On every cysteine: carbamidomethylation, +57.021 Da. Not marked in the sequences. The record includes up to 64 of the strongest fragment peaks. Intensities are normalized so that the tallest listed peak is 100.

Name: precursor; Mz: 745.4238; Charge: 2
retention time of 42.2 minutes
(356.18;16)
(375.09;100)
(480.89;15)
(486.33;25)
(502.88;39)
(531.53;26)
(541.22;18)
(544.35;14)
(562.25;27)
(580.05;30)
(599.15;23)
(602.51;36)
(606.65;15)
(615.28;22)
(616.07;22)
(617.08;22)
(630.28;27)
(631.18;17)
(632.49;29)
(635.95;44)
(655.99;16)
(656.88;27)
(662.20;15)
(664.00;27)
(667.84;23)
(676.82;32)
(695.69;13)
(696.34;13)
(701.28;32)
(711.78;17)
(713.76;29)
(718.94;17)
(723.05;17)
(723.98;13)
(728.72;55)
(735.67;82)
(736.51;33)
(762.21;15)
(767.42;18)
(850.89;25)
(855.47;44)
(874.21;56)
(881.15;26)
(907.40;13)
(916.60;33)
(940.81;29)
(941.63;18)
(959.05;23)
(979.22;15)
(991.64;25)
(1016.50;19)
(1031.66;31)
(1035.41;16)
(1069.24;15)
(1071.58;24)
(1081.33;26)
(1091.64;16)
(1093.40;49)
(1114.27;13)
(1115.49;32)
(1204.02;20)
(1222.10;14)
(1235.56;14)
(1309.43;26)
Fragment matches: 375.09 is y3 or b3, 599.15 is b5-NH3, 615.28 is y11++ or y6-NH3, 616.07 is b5, 874.21 is y8, 1016.50 is b9, 1115.49 is y10
Peptide: IFNQLLETGVSLR
Confidence: secure, 99%
Alternative assignments: none close
Modified residues: none
Monoisotopic mass: 1488.8300 Da
Mass error: +2.0 ppm
Backbone bonds with an ion: 3 of 12
From protein: Type IV pilus assembly protein PilB (C8U37_102104, A0A2T5IQA5)
Organism: Trichococcus patagoniensis
Measured neutral mass: 1488.833 Da

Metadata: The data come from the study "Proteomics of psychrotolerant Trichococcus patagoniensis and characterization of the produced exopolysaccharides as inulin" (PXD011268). The sample was taken from Trichococcus patagoniensis. Sample conditions: strain: DSM 18806T; material: cells; treatment: growth at 30 °C; extract: French press lysate, in-gel tryptic digest; fraction: gel slice b. The enzyme used for digestion was trypsin. Spectra from LTQ Orbitrap, fragmentation method CID. Expect fragment mass errors of up to 0.5 m/z.